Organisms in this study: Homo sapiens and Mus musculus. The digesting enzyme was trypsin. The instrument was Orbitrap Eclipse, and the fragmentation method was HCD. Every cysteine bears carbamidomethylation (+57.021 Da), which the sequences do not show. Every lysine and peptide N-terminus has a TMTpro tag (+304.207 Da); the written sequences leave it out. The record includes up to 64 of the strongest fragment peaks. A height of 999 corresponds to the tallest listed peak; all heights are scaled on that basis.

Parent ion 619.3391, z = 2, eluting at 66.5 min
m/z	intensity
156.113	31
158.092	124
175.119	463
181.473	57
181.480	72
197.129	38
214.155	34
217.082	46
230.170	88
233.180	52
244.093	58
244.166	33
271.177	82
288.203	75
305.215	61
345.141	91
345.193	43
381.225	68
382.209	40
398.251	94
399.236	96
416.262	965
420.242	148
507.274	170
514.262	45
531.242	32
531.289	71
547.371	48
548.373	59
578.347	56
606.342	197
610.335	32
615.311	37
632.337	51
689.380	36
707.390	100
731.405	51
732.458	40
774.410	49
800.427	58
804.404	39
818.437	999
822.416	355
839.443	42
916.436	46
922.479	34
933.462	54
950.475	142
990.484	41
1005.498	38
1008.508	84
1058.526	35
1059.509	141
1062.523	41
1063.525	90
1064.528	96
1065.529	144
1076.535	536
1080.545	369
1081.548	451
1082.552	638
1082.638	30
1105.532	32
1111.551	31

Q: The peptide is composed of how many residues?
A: 8 amino acid residues.

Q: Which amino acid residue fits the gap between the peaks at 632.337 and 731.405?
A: Gap of 99.068 observed, consistent with residue mass 99.068 for valine (V).

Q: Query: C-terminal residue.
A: R (arginine).

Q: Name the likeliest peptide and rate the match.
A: DSVTN[Deamidated]QIR
Estimated confidence: 99%
Also possible: none found

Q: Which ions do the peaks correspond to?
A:
158.092  y1-NH3
175.119  y1
217.082  int. TN[Deamidated]
244.093  int. N[Deamidated]Q
271.177  y2-NH3
288.203  y2
305.215  cleaved tag
345.141  int. TN[Deamidated]Q
398.251  y3-H2O
399.236  y3-NH3
416.262  y3
420.242  b1
507.274  b2
514.262  y4-NH3
531.289  y4
578.347  a3
606.342  b3
610.335  p-H2O 2+
615.311  y5-NH3
632.337  y5
689.380  b4-H2O
707.390  b4
731.405  y6
800.427  y7-H2O
804.404  b5-H2O
818.437  y7
822.416  b5
922.479  a6
950.475  b6